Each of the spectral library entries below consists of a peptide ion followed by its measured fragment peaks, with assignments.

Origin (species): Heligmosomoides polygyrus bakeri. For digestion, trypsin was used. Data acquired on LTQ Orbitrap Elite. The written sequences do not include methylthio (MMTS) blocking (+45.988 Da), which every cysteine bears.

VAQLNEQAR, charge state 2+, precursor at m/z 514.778
```text
101.070  21 [Imm-Q]
105.065  6
110.071  10
120.080  6
129.101  17
130.081  5
136.075  7
143.117  29 [a2]
147.113  13
156.077  4
171.113  29 [b2]
175.112  27
183.076  5
197.145  15
200.103  20 [internal AQ]
203.084  4
214.155  7 [internal QL-CO]
216.098  11
225.123  4
242.150  5 [internal QL]
244.166  5
246.156  11 [y2]
251.068  7
271.178  5 [a3]
288.203  15
299.176  40
313.188  4 [internal AQL]
331.125  6
339.166  5
371.212  5
374.215  14 [y3]
420.720  53 [y7-H2O^2]
429.726  10 [y7^2]
447.727  5
456.734  6 [y8-NH3^2]
465.242  5 [y8^2]
473.275  5
482.310  24
485.343  18
495.292  29
503.257  21 [y4]
617.301  76 [y5]
730.385  100 [y6]
812.429  23
841.419  21 [y7-NH3]
858.444  57 [y7]
929.482  32 [y8]
```
Certainty: high

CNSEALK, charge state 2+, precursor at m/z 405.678
```text
102.054  1 [Imm-E]
110.071  2
119.027  5
122.009  62 [a1]
124.016  6
130.087  21 [y1-NH3]
136.075  10
141.065  7
147.112  58 [y1]
157.124  6
160.050  2
169.060  26
171.026  5
175.119  2
177.016  4
185.119  3
189.068  2
199.025  9
202.070  4
211.072  2
217.081  9 [internal SE]
219.026  31
223.108  2
236.052  11 [a2]
238.077  3
242.186  3 [y2-H2O]
247.021  23 [b2-NH3]
251.082  2
256.093  1
258.055  2
260.197  32 [y2]
264.048  20 [b2]
270.117  2
274.159  2 [y5^2]
277.656  2
286.098  3
288.119  33 [internal SEA]
292.158  2
299.664  4
305.147  8
314.132  7
319.161  2
322.664  8 [y6-NH3^2]
326.669  5
327.172  6
331.230  50 [y3]
334.065  3
340.143  12
349.178  22
351.077  3 [b3]
364.158  8
368.108  7
373.176  11
381.677  2
388.157  9
397.150  5
402.166  9 [internal NSEA]
415.093  4
417.136  3
435.101  3
442.267  7 [y4-H2O]
445.085  2
460.277  18 [y4]
463.095  4 [b4-NH3]
486.135  4
529.300  5 [y5-H2O]
534.134  3 [b5-NH3]
547.309  100 [y5]
560.305  3
625.274  4
627.294  6
632.239  1
644.327  25 [y6-NH3]
647.336  5
654.312  2
661.353  36 [y6]
671.335  5
680.327  2
698.336  32
715.364  12
```
Certainty: high

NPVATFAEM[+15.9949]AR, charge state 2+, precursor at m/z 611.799
```text
102.054  3 [Imm-E]
110.070  7
120.080  16 [Imm-F]
126.054  4
129.101  15
136.075  9
147.109  8
149.044  4
157.123  3
159.093  5
169.133  17
171.111  3 [internal VA]
173.116  9
175.118  7 [y1]
184.108  14 [a2]
195.076  11 [b2-NH3]
197.131  15
201.114  7
204.104  7
207.112  3
212.103  36 [b2]
215.139  4
217.115  3
221.095  12
223.107  4
226.116  4
235.108  2
244.148  4
246.154  3 [y2]
249.139  5
252.140  8
266.150  4
268.164  10 [internal PVA]
272.159  3 [internal VAT]
276.152  16
283.151  8
285.034  5
294.146  50 [b3-NH3]
299.067  9
303.134  3
306.146  3
311.171  58 [b3]
355.069  52
357.066  20
365.177  19
370.209  21
382.209  16 [b4]
393.192  5 [y3]
400.255  10
407.192  5
414.268  16
421.183  7
451.219  21
483.277  6
512.320  6
518.248  6
522.234  13 [y4]
529.272  9 [y5-CH4SO]
545.770  6 [y10-H2O^2]
554.777  18 [y10^2]
564.764  12
566.371  5
583.394  21
585.763  4
593.286  50
602.794  12 [precursor-H2O^2]
676.338  15 [y6-CH4SO]
740.339  45 [y6]
777.389  29 [y7-CH4SO]
821.398  4
841.387  65 [y7]
848.427  50 [y8-CH4SO]
894.413  9 [y8-H2O]
912.424  100 [y8]
947.496  13 [y9-CH4SO]
1011.494  22 [y9]
```
Certainty: high